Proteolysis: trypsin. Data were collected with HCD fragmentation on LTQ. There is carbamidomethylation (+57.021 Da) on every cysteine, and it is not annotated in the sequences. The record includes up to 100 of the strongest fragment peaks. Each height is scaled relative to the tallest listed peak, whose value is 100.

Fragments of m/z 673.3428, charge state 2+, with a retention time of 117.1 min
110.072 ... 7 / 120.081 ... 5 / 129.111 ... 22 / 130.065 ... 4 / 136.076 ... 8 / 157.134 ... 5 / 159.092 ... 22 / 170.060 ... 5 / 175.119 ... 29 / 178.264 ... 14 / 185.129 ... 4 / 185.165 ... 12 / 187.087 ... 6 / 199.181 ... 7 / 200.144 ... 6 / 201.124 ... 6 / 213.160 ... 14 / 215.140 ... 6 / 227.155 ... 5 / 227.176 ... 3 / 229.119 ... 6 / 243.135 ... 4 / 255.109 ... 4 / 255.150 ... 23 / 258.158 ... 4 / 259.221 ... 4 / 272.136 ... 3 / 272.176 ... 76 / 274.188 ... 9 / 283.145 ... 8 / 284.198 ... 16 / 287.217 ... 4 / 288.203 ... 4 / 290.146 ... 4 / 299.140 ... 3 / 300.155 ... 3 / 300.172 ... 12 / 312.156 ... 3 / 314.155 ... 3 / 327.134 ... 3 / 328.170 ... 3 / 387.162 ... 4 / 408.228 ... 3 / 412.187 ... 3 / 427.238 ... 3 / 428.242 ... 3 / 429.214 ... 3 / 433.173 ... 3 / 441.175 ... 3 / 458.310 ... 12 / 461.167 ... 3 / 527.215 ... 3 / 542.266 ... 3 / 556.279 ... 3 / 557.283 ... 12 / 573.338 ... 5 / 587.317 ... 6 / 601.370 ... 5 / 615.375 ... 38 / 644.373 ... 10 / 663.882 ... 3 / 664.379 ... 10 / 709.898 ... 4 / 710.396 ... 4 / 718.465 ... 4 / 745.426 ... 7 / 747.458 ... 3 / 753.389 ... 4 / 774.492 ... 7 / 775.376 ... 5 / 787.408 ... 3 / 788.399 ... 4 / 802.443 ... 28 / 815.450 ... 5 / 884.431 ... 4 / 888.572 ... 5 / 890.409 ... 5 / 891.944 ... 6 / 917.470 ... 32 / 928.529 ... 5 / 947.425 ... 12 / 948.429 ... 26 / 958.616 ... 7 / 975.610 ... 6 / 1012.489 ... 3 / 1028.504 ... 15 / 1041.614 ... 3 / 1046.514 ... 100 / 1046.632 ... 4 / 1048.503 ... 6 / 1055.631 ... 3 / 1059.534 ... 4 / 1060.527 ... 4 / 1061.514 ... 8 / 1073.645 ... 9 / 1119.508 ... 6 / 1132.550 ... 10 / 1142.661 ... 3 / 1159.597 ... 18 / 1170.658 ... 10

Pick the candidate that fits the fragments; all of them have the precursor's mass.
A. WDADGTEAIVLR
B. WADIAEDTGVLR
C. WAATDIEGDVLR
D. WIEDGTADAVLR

Pick D, WIEDGTADAVLR.

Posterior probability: 99%
Peak annotations: imm. W (159.092) | y1 (175.119) | int. VL-CO (185.165) | int. VL (213.160) | int. IE-CO (215.140) | int. IE (243.135) | a2 (272.176) | int. AVL (284.198) | y2 (288.203) | b2 (300.172) | b3 (429.214) | y4 (458.310) | y5 (573.338) | y6 (644.373) | y7 (745.426) | y8 (802.443) | y9 (917.470) | y10-H2O (1028.504) | y10 (1046.514) | y11 (1159.597)